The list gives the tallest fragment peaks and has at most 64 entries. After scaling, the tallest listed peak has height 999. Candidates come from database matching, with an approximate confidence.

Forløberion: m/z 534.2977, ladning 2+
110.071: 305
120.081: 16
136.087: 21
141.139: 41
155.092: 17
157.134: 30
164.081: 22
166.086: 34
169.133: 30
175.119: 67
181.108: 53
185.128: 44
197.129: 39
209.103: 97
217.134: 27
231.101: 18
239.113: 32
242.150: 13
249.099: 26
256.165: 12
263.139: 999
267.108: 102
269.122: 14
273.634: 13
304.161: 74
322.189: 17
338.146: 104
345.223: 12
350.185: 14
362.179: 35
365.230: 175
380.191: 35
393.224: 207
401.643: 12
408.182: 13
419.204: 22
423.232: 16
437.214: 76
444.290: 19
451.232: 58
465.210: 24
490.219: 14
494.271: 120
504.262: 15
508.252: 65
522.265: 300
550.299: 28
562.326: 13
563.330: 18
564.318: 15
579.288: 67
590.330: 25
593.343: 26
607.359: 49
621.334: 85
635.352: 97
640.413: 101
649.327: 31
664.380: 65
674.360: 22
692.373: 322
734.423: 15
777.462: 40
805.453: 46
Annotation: 263.139 = y2, 692.373 = b7, 110.071 = immonium H, 522.265 = b5, 393.224 = b4, 365.230 = a4, 494.271 = a5, 338.146 = int(AHE), 267.108 = int(HE), 209.103 = int(AH), 635.352 = b6, 437.214 = int(HELG), 664.380 = a7, 451.232 = int(LAHE), 181.108 = int(AH-CO), 607.359 = a6, 805.453 = b8, 185.128 = b2, 777.462 = a8, 362.179 = int(HEL-H2O), 380.191 = int(HEL), 166.086 = y1, 239.113 = int(HE-CO), 157.134 = a2, 249.099 = int(HE-H2O), 674.360 = b7-H2O, 322.189 = int(LAH), 120.081 = immonium F, 504.262 = b5-H2O, 256.165 = b3
Matches:
#1 ALAHELGLPF (0.99)
Modifications: none; Molecular formula: C51H78N12O13; Precursor error: -0.3 ppm; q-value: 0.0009; Observed mass: 1066.581 Da; Specificity: one end was not made by the enzyme; Order taken from the database: A1-L2

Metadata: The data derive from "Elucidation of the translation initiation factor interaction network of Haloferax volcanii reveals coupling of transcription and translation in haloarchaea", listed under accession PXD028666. Species: Haloferax volcanii. Conditions of this sample: material: cytoplasmic extract, nickel affinity eluate; extract: His6-tag co-affinity isolation, tryptic digest. Proteolytic enzyme: trypsin. Spectra were acquired by HCD fragmentation; the instrument was LTQ Orbitrap Velos.